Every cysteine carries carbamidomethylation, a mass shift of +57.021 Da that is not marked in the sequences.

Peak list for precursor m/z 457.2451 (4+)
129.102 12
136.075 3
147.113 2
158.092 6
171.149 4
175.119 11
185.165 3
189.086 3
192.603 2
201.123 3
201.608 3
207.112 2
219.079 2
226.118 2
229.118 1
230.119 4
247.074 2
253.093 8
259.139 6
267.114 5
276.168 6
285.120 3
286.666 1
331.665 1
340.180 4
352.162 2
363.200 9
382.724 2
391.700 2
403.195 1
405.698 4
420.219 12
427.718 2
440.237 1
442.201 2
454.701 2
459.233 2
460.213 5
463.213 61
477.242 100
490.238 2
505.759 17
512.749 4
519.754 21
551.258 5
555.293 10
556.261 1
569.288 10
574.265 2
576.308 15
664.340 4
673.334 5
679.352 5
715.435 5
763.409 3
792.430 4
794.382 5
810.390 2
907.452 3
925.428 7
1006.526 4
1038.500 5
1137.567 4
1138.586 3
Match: MDKAQVHDIVLVGGSTR (prob. 99%)
Chemical formula: C77H132N24O25S
Calculated monoisotopic mass: 1824.9516 Da
Mass error: -0.2 ppm
Bonds covered: 13 of 16
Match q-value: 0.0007
Measured neutral mass: 1824.951 Da
Order not shown by the fragments: M1-D2, K3-Q5
Peaks accounted for:
m/z 158.09: y1-NH3
m/z 175.12: y1
m/z 189.09: internal-ST
m/z 201.12: internal-DI-CO
m/z 201.61: y4-H2O++
m/z 219.08: a2
m/z 229.12: internal-DI
m/z 230.12: y5-H2O++
m/z 247.07: b2
m/z 253.09: internal-HD
m/z 259.14: y2-NH3
m/z 276.17: y2
m/z 352.16: internal-VHD
m/z 363.20: y3
m/z 403.20: y4-NH3
m/z 405.70: b7++
m/z 420.22: y4
m/z 454.70: b8-NH3++
m/z 459.23: y5-H2O
m/z 460.21: y5-NH3
m/z 463.21: b8++
m/z 477.24: y5
m/z 519.75: b9++
m/z 569.29: b10++
m/z 574.27: b5
m/z 576.31: y6
m/z 673.33: b6
m/z 810.39: b7
m/z 925.43: b8
m/z 1038.50: b9
m/z 1137.57: b10

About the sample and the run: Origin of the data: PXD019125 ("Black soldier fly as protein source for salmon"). Species: Salmo salar. Skin mucus soluble protein (20 µg in PBS, pH 8 with ammonium bicarbonate) digested with trypsin overnight; nanoLC (Ultimate 3000) coupled to Q Exactive LC-MS/MS; MaxQuant label-free (MaxLFQ) quantification against salmon proteome. The sample: material: skin mucus; time: 7 weeks of feeding. The proteins had been digested by trypsin. The fragmentation method was HCD, and the measurements were made on Q Exactive.